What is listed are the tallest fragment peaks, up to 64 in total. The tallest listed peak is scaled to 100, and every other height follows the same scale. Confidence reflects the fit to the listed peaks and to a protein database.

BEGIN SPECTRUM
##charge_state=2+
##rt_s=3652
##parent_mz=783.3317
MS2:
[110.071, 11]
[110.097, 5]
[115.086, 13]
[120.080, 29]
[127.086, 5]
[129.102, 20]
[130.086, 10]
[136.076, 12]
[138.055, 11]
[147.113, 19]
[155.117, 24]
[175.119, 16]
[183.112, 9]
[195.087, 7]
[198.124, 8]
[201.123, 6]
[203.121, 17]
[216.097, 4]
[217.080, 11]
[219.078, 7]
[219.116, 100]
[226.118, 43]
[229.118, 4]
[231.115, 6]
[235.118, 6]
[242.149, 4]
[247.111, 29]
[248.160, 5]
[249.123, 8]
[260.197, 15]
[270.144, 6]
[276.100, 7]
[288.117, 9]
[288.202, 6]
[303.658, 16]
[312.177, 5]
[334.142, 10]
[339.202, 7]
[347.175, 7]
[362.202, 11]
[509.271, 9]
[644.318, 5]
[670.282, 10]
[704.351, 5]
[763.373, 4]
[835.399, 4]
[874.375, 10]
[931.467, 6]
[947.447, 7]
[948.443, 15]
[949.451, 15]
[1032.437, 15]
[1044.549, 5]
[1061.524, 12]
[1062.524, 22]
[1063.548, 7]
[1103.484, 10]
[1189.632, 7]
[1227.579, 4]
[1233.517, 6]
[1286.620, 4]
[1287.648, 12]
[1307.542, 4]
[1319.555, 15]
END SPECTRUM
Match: M(ox)VSEAGTGFC(cam)FN(deam)TK
Match confidence: speculative, 25%
Other contenders: -
Neutral mass: 1564.649 Da
Peak annotations: 120.08: immonium F | 129.10: y1-18 | 130.09: y1-17 | 147.11: y1 | 183.11: b2-64 | 216.10: internal-GTG | 219.12: a2 | 247.11: b2 | 248.16: y2 | 270.14: b3-64 | 288.12: internal-SEA | 334.14: b3 | 670.28: y5 | 874.38: y7 | 1032.44: y9 | 1103.48: y10 | 1319.56: y12

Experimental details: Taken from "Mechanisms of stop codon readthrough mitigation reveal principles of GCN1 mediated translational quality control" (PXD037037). Species listed for the study: Caenorhabditis elegans and Homo sapiens. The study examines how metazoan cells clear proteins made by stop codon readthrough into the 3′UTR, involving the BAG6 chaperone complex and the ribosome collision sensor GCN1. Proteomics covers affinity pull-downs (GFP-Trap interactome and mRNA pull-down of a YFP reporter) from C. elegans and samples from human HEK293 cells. Peptides were produced with trypsin as the protease. Peptides were fragmented with HCD and the spectra were recorded on Q Exactive HF.